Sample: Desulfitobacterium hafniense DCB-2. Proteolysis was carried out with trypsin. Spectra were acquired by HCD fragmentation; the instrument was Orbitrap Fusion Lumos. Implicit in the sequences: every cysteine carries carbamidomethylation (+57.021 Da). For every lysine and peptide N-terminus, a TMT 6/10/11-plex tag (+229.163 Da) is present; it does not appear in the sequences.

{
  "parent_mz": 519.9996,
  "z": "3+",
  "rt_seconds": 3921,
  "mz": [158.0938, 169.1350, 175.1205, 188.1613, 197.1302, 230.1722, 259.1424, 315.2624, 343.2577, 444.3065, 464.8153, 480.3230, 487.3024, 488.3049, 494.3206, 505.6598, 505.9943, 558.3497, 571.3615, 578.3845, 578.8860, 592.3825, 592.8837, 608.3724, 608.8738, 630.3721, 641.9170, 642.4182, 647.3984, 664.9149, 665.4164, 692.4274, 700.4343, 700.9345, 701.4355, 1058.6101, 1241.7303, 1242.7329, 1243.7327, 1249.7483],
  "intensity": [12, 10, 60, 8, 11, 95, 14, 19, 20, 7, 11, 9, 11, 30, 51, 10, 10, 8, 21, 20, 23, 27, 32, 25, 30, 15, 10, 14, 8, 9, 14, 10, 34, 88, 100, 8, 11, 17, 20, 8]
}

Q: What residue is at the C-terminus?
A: R (arginine).

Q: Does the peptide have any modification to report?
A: Yes. On the peptide: deamidation on Q4.

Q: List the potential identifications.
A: ITGQ[+0.9840]KPVVTR
Confidence in the match: 0.98

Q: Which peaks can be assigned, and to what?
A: 158.0938 y1-NH3; 175.1205 y1; 230.1722 tag ion; 259.1424 y2-NH3; 315.2624 a1; 343.2577 b1; 444.3065 b2; 464.8153 y6++; 494.3206 b5++; 571.3615 y5; 592.3825 b7++; 592.8837 b7++ isotope; 608.3724 y9++; 608.8738 y9++ isotope; 630.3721 b4; 641.9170 b8++; 642.4182 b8++ isotope

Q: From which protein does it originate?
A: Large ribosomal subunit protein uL5 (rplE, B8G1X8), residues 60 to 69.

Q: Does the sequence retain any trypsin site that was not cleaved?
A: No, none.

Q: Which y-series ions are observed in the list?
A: y1, y5, y6 and y9.